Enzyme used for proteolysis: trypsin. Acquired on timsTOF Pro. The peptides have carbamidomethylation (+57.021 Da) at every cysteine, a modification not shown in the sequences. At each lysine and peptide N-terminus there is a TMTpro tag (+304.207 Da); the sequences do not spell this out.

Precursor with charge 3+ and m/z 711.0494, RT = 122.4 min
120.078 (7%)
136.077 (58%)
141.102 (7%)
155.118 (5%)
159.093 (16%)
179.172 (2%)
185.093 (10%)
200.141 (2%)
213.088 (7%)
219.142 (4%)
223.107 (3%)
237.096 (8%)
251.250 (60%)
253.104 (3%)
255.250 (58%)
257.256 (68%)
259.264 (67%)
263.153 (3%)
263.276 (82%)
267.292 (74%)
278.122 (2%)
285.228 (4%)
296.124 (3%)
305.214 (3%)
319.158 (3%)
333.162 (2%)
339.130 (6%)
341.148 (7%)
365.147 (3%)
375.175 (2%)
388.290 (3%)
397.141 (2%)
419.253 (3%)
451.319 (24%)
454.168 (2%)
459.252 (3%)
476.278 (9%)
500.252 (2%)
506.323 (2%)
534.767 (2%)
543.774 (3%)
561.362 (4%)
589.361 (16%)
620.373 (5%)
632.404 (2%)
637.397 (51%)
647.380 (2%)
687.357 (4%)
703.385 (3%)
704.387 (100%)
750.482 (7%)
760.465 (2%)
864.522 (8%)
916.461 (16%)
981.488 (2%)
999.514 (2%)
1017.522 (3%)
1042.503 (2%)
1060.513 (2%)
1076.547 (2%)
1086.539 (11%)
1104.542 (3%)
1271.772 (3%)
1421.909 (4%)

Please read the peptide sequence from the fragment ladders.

The precursor at m/z 711.0494, charge 3+, has a neutral mass of 2130.126 Da.

Reading the y ions from the C-terminus, with water plus a proton (19.018) as the start:
y1 451.319: +432.301 = K(+304.21)
y2 637.397: +186.078 = W
y3 750.482: +113.085 = L/I
y4 864.522: +114.040 = N
Gap from the last y ion to MH+: 1266.61 = a gap, left open

b series (read from the N-terminus; start 1.007, a proton):
b1 419.253: +418.246 = N with the terminal +304.21
b2 476.278: +57.025 = G
b3 589.361: +113.083 = L/I
b4 704.387: +115.026 = D
b6 916.461: +212.074 = a gap consistent with D + P
b7 1017.522: +101.061 = T
b8 1104.542: +87.020 = S

b 1104.542 plus y 864.522 differs from the neutral mass plus two protons by 163.08 = Y

Partial sequence: NGLD{212.074}TSYNLWK. Each L may be isoleucine.

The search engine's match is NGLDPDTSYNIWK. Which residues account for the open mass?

212.074 = PD (calculated 212.080)
Total: 2130.124 Da calculated, 2130.126 Da from the precursor.

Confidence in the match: 0.99
Peak assignments: 451.319 = y1; 637.397 = y2; 750.482 = y3; 864.522 = y4; 419.253 = b1; 476.278 = b2; 589.361 = b3; 704.387 = b4; 916.461 = b6; 1017.522 = b7; 1104.542 = b8; 620.373 = y2-NH3; 459.252 = b2-NH3; 687.357 = b4-NH3; 999.514 = b7-H2O; 1086.539 = b8-H2O; 561.362 = a3; 1076.547 = a8; 365.147 = SYN internal; 136.077 = imm(Y); 159.093 = imm(W); 305.214 = cleaved tag